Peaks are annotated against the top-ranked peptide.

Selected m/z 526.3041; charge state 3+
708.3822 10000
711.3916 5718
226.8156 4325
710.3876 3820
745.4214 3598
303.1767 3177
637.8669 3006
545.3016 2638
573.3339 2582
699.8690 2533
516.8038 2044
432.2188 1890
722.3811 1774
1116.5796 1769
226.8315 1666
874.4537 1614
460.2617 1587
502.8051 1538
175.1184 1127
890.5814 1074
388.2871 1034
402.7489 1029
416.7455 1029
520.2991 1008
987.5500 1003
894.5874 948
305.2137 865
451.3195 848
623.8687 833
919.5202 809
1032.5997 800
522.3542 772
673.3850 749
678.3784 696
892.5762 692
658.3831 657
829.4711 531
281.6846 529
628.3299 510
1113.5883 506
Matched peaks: 175.1184 y1, 303.1767 y3, 432.2188 y4, 545.3016 y5, 658.3831 y6, 745.4214 y7, 874.4537 y8, 987.5500 y9, 1116.5796 y10, 416.7455 b4++, 919.5202 b5, 460.2617 b5++, 1032.5997 b6, 516.8038 b6++, 637.8669 b8++, 673.3850 b9++, 573.3339 b2-NH3, 520.2991 precursor-H2O+++, 305.2137 tag ion
Best candidate: [TMTpro]-REIESIIEAGR (0.99)
Mods: a TMTpro tag on the N-terminus
Bond coverage: 10 of 10
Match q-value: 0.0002
Precursor neutral mass: 1575.890 Da
Order not fixed by the main ion series: none

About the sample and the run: Protease used: trypsin. The instrument in this experiment was Orbitrap Fusion Lumos.